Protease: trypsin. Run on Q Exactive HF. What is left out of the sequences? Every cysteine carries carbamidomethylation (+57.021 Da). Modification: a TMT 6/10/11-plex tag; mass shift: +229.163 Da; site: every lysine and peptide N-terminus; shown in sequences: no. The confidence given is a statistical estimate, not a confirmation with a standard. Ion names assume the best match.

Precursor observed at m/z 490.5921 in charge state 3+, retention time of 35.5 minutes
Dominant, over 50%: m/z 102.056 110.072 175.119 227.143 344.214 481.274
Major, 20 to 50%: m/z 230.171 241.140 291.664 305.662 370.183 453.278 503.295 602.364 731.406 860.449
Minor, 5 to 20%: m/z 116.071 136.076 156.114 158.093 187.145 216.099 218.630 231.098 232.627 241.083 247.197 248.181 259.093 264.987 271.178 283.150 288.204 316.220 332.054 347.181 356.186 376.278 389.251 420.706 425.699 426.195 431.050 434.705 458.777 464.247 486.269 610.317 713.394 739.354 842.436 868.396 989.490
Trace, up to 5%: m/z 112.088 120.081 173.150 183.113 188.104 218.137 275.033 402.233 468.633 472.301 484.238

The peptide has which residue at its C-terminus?
Arginine, i.e. R.

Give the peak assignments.
175.119 y1, 288.204 y2, 389.251 y3, 503.295 y4, 602.364 y5, 731.406 y6, 860.449 y7, 989.490 y8, 344.214 b1, 481.274 b2, 241.140 b2++, 610.317 b3, 305.662 b3++, 739.354 b4, 370.183 b4++, 868.396 b5, 434.705 b5++, 484.238 b6++, 158.093 y1-NH3, 271.178 y2-NH3, 486.269 y4-NH3, 713.394 y6-H2O, 842.436 y7-H2O, 464.247 b2-NH3, 232.627 b2-NH3++, 425.699 b5-H2O++, 426.195 b5-NH3++, 316.220 a1, 453.278 a2, 188.104 int(NT-CO), 216.099 int(NT), 231.098 int(EE-CO), 241.083 int(EE-H2O), 259.093 int(EE), 102.056 imm. E, 110.072 imm. H, 112.088 imm. R-NH3, 230.171 intact tag

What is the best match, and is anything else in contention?
1. NHEEEVNTLR (0.99)

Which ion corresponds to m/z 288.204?
Identity of m/z 288.204: y2 - the last 2 residues (LR), charge 1+.

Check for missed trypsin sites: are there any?
No.